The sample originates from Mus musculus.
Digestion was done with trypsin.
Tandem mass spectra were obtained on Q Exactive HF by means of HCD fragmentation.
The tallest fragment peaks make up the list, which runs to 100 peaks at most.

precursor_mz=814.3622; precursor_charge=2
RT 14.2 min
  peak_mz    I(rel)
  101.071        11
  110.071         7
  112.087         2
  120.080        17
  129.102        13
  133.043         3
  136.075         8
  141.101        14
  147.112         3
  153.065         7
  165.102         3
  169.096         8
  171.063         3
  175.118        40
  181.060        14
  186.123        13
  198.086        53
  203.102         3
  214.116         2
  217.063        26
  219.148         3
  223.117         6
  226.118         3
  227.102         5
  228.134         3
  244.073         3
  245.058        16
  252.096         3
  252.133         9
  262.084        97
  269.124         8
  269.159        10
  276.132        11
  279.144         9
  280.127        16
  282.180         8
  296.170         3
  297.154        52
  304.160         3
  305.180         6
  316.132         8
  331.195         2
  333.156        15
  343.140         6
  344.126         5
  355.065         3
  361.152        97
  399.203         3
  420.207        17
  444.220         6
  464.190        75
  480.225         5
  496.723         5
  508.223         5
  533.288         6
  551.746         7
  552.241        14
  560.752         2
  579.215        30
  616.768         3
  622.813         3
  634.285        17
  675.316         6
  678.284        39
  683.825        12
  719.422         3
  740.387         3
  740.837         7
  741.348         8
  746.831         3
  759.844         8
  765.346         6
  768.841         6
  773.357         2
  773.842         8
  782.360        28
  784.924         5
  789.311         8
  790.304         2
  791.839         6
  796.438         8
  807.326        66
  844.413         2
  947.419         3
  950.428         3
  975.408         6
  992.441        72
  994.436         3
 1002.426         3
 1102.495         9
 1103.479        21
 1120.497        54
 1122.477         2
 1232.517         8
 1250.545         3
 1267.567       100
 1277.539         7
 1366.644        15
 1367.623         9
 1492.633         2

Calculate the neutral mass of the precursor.
From (m/z − 1.00728) × 2 we get 1626.710 Da.

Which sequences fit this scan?
M(+15.99)NVFQK(+57.02)EVDC(+57.02)ER (prob. 90%)

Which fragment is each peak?
mz,ion
1267.567,y9
262.084,b2
361.152,b3
464.190,y3
992.441,y7
807.326,y6
1120.497,y8
198.086,b2-CH4SO
297.154,b3-CH4SO
175.118,y1
678.284,y5
579.215,y4
782.360,prec-CH4SO(2+)
1103.479,y8-NH3
120.080,F immonium
634.285,y9(2+)
245.058,b2-NH3
333.156,a3
1366.644,y10
552.241,y8-NH3(2+)
186.123,internal-NV-CO
683.825,y10(2+)
101.071,Q immonium
276.132,internal-FQ
1102.495,y8-H2O
789.311,y6-H2O
740.837,y11(2+)
551.746,y8-H2O(2+)
444.220,b4-CH4SO
343.140,b3-H2O
975.408,y7-NH3
344.126,b3-NH3
480.225,a4
496.723,y7(2+)
508.223,b4
950.428,b7
304.160,y2
1250.545,y9-NH3
244.073,b2-H2O
133.043,C(cam) immonium
560.752,y8(2+)
112.087,R-NH3 immonium
790.304,y6-NH3
214.116,internal-NV

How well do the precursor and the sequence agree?
The theoretical value, m/z 814.3638, yields a relative error of -2.0 ppm.

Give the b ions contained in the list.
b2, b3, b4 and b7.